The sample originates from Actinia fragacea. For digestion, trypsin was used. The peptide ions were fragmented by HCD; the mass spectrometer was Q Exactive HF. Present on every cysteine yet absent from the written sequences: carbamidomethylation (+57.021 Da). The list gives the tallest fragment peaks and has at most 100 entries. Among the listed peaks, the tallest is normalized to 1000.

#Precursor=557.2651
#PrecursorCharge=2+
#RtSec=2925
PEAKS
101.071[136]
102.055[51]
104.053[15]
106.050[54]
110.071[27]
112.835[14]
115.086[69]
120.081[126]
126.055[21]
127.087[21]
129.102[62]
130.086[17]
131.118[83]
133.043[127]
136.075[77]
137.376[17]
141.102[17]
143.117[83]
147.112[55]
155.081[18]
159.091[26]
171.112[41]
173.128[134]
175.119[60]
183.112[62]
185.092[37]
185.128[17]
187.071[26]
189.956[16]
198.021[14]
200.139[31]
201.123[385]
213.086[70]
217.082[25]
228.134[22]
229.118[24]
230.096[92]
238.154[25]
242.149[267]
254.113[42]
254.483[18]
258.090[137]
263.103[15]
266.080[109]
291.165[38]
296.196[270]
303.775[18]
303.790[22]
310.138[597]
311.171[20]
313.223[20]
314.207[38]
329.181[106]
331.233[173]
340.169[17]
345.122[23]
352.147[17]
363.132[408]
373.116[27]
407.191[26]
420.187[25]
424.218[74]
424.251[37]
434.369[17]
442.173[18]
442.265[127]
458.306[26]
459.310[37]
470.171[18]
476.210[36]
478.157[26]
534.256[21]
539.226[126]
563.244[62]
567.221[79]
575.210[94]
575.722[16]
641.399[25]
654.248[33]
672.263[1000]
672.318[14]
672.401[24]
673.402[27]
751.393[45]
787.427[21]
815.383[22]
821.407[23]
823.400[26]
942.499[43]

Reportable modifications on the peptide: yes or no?
No, none to report.

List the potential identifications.
LSLQPPDPCS [0.99]

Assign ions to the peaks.
101.071  immonium Q
106.050  y1
133.043  immonium C(cam)
173.128  a2
183.112  b2-H2O
185.092  internal PD-CO
201.123  b2
213.086  internal PD
230.096  internal PC-CO
242.149  internal LQ
258.090  internal PC
266.080  y2
296.196  b3-H2O
310.138  internal PPD
311.171  internal SLQ-H2O
314.207  b3
329.181  internal SLQ
345.122  y3-H2O
363.132  y3
373.116  internal DPC
407.191  internal PPDP
424.251  b4-H2O
442.265  b4
470.171  internal PDPC
478.157  y4
567.221  internal PPDPC
575.210  y5
654.248  y6-H2O
672.263  y6
751.393  b7

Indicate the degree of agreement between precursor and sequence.
Since the calculated m/z is 557.2659, the error works out to -1.4 ppm.

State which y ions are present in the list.
y1, y2, y3, y4, y5 and y6.

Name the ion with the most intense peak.
The signal at m/z 672.263 corresponds to y6, namely the last 6 residues (PPDPCS), charge 1+.